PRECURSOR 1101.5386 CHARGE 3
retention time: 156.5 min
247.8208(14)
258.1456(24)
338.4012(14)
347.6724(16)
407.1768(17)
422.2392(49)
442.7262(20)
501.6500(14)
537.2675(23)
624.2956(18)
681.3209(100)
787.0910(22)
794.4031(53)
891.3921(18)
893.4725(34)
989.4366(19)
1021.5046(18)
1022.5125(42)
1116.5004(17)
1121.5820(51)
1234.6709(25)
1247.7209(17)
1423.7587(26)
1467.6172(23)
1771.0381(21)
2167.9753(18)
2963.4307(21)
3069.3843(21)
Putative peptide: MFQSTAGSGGVQEDALMAVSTLVEVLGSDFQK
Confidence in the match: 0.90
Elemental formula: C142H228N36O50S2
Theoretical neutral mass: 3301.5846 Da
Precursor mass error: +2.8 ppm
Intensity explained: 58%
Backbone bonds with an ion: 10 of 31
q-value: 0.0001
Order taken from the database: M1-Q3, S4-T21, F30-K32
Identified fragments:
247.8208(14) <unknown>
258.1456(24) <y2-NH3+>
338.4012(14) <unknown>
347.6724(16) <unknown>
407.1768(17) <b3+>
422.2392(49) <y3+>
442.7262(20) <unknown>
501.6500(14) <unknown>
537.2675(23) <y4+>
624.2956(18) <y5+>
681.3209(100) <y6+>
787.0910(22) <unknown>
794.4031(53) <y7+>
891.3921(18) <unknown>
893.4725(34) <y8+>
989.4366(19) <unknown>
1021.5046(18) <unknown>
1022.5125(42) <y9+>
1116.5004(17) <unknown>
1121.5820(51) <y10+>
1234.6709(25) <y11+>
1247.7209(17) <unknown>
1423.7587(26) <unknown>
1467.6172(23) <unknown>
1771.0381(21) <unknown>
2167.9753(18) <unknown>
2963.4307(21) <unknown>
3069.3843(21) <unknown>

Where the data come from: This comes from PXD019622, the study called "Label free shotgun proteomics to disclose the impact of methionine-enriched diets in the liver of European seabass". The material is from Dicentrarchus labrax. Recorded for this sample: material: liver; time: 85 days of feeding. Digestion: trypsin. The measurements were made on Q Exactive.